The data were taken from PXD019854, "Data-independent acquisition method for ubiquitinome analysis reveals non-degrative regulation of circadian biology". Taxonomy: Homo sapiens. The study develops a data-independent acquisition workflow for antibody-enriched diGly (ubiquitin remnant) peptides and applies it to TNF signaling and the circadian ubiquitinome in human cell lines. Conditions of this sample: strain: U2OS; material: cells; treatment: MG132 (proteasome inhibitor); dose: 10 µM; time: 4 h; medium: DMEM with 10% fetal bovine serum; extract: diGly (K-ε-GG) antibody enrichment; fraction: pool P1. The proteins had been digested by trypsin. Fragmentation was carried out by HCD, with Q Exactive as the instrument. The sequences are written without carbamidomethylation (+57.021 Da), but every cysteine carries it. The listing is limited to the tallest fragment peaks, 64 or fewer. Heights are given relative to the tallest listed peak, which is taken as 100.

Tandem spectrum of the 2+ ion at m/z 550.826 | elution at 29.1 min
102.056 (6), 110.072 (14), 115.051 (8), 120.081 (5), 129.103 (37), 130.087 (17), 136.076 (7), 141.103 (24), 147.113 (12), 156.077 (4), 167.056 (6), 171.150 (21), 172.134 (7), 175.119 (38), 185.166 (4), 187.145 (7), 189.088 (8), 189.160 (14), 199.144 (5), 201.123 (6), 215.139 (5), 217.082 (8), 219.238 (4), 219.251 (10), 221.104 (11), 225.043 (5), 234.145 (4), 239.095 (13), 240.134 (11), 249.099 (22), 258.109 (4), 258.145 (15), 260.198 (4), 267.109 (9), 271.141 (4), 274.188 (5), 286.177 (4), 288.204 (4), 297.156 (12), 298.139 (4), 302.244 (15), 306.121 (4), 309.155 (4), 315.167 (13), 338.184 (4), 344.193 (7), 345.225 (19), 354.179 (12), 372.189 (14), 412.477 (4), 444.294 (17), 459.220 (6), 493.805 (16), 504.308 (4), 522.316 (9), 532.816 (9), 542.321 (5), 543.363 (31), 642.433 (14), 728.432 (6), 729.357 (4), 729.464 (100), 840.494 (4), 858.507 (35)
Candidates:
#1 K(gg)ESVVVAVR (prob. 99%)
Modifications: a diglycine remnant of ubiquitin on K1
Chemical formula: C47H85N15O15
Explained intensity: 47%
Bond coverage: 8 of 8
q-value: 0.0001
Species: Homo sapiens
Residues the ladder does not order: none
Assigned peaks:
102.056 → imm. E
171.150 → internal VV-CO
175.119 → y1
189.088 → internal ES-CO
199.144 → internal VV
217.082 → internal ES
274.188 → y2
286.177 → internal SVV
344.193 → a2
345.225 → y3
354.179 → b2-H2O
372.189 → b2
444.294 → y4
459.220 → b3
543.363 → y5
642.433 → y6
729.464 → y7
840.494 → y8-H2O
858.507 → y8